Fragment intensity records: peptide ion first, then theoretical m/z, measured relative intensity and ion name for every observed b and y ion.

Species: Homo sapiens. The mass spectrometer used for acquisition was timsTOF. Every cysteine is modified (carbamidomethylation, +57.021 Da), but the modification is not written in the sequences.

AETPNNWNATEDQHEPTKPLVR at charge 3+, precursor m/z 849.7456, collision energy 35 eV
302.135   60 b3
405.763   61 y7++
513.230   91 b5
602.844   88 y10++
627.273   66 b6
775.402   62 y13++
810.520   44 y7
810.921   66 y14++
813.353   66 b7
867.942   100 y15++
869.359   57 b15++
939.562   48 y8
960.982   56 y16++
1123.551   77 y19++
1174.075   49 y20++
1204.680   17 y10

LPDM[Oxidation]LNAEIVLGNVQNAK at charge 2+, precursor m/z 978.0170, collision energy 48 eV
473.206   49 b4
559.320   99 y5
586.291   100 b5
700.333   57 b6
730.384   56 y7
771.371   92 b7
942.537   60 y9

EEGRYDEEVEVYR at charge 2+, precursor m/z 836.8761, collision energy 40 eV
437.251   100 y3
566.293   25 y4
750.305   44 b6
794.404   24 y6
879.348   41 b7
923.447   10 y7
1008.391   11 b8
1038.474   68 y8
1236.501   69 b10

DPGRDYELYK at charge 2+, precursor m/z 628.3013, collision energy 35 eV
310.176   100 y2
426.210   58 b4
541.237   25 b5
704.300   32 b6
715.366   57 y5
833.342   51 b7
946.427   55 b8
1109.490   8 b9

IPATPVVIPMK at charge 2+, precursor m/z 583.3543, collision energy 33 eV
282.181   85 b3
375.206   89 y3
383.229   76 b4
488.290   59 y4
587.359   42 y5
678.419   36 b7
686.427   85 y6
783.480   92 y7
791.503   22 b8
884.527   85 y8
955.565   100 y9
1052.617   45 y10

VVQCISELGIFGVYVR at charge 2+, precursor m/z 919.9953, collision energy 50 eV
274.187   55 y2
327.203   27 b3
437.251   100 y3
487.233   36 b4
593.341   35 y5
600.317   24 b5
687.349   25 b6
740.409   62 y6
816.392   22 b7
853.493   41 y7
910.515   55 y8
929.476   13 b8
986.498   29 b9
1023.599   34 y9
1152.641   40 y10
1239.673   86 y11
1352.757   24 y12
1512.788   19 y13

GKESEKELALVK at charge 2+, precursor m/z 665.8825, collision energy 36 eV
315.166   45 b3
359.265   44 y3
430.302   100 y4
531.241   8 b5
543.386   73 y5
659.336   46 b6
672.429   79 y6
788.378   22 b7
800.524   11 y7
901.463   72 b8
929.567   28 y8
972.500   43 b9
1016.599   34 y9
1085.584   42 b10
1145.641   23 y10
1184.652   33 b11

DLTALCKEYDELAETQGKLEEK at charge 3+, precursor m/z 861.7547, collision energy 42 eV
330.166   57 b3
401.203   44 b4
514.287   51 b5
518.282   47 y4
566.796   37 y10++
605.276   74 b10++
623.338   63 y11++
669.798   100 b11++
687.859   25 y12++
703.398   18 y6
726.340   58 b12++
761.858   49 b13++
826.380   33 b14++
826.904   47 y14++
831.457   21 y7
891.426   39 y15++
932.505   42 y8
1035.488   42 y17++
1061.547   34 y9
1090.033   51 b19++
1092.031   34 y18++
1094.519   38 b9
1127.549   31 y19++
1132.584   94 y10
1154.554   57 b20++
1245.668   44 y11
1338.588   7 b11

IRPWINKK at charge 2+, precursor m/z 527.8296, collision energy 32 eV
270.192   21 b2
275.208   15 y2
389.251   15 y3
502.335   16 y4
553.325   100 b4
666.409   29 b5
688.414   11 y5
780.452   25 b6
785.467   2 y6
908.547   16 b7

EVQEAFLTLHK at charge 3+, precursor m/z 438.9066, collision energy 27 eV
142.589   24 y2++
284.172   56 y2
357.177   100 b3
397.256   88 y3
415.250   78 y7++
486.219   39 b4
498.303   74 y4
611.388   33 y5
758.456   34 y6
829.493   58 y7
958.536   59 y8

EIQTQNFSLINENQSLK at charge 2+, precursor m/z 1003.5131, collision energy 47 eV
589.330   100 y5
718.373   38 y6
832.416   45 y7
861.410   36 b7
945.500   57 y8
1145.616   59 y10
1635.834   8 y14

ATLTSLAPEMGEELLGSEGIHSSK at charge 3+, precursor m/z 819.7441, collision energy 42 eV
387.224   51 b4
458.236   45 y4
571.320   55 y5
587.340   13 b6
628.828   58 y12++
658.377   88 b7
757.384   48 y7
787.380   77 y15++
844.416   31 y8
900.428   58 y17++
901.437   34 y9
935.946   100 y18++
1014.521   25 y10
1015.513   40 b10
1069.028   53 b21++
1256.648   27 y12

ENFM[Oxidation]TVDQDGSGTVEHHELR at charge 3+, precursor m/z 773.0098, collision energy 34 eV
510.765   39 y8++
538.197   18 b4
554.305   9 y4
611.302   43 y11++
691.363   58 y5
732.845   29 y13++
790.358   71 y14++
839.893   100 y15++
890.416   97 y16++
963.934   35 y17++
1037.468   20 y18++

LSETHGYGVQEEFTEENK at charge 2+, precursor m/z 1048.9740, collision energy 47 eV
390.198   100 y3
568.273   72 b5
767.357   48 y6
788.357   94 b7
1309.591   22 y11